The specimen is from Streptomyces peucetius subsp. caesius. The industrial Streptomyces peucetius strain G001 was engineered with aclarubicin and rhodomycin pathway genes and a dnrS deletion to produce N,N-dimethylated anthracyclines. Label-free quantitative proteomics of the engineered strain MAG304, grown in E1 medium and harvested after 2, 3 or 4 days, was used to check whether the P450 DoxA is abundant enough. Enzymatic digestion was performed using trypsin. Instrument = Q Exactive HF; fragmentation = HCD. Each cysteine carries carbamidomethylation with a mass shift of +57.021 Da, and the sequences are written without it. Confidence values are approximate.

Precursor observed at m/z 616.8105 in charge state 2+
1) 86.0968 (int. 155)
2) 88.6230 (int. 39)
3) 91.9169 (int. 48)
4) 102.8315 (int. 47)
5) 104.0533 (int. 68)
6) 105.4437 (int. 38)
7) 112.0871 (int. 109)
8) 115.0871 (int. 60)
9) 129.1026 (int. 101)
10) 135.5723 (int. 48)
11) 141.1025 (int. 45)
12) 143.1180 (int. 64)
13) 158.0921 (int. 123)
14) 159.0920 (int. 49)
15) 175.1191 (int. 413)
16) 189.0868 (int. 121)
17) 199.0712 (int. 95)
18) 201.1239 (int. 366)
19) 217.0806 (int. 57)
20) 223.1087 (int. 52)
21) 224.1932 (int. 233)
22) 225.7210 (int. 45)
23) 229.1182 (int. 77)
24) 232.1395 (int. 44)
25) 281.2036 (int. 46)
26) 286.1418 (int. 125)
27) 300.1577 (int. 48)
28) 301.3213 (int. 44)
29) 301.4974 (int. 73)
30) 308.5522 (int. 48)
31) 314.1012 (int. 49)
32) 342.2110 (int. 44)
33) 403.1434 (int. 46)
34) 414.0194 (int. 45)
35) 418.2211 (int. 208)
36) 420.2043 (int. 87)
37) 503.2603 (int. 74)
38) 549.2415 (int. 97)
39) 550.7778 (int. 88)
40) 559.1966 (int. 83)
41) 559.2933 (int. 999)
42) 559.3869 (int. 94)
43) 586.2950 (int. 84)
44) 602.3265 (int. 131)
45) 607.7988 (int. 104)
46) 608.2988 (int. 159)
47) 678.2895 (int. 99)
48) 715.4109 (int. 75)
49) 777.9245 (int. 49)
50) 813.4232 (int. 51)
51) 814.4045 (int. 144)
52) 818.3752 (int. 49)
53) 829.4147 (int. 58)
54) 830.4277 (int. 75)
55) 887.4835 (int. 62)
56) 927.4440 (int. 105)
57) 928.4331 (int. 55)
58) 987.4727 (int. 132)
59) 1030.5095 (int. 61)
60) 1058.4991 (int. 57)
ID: DLGLREENMR
Match probability: 99%
Other contenders: -
Modified residues: none | Formula: C49H85N17O18S | Error: +6.9 ppm | Intensity explained: 54% | Bond coverage: 8 of 9 | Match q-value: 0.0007 | Source protein: Glycine--tRNA ligase (glyQS, A0ABY6I847) | Organism: Streptomyces peucetius | Residues whose order the peaks leave open: L4-R5
Interpreted peaks: imm. L/I 86.0968, imm. M 104.0533, imm. R-NH3 112.0871, y1-NH3+ 158.0921, y1+ 175.1191, a2+ 201.1239, b2+ 229.1182, b3+ 286.1418, y3+ 420.2043, y4+ 549.2415, y9-NH3++ 550.7778, y9++ 559.2933, precursor-H2O++ 607.7988, precursor-NH3++ 608.2988, y5+ 678.2895, b7+ 813.4232, b8+ 927.4440, y8-NH3+ 987.4727, b9+ 1058.4991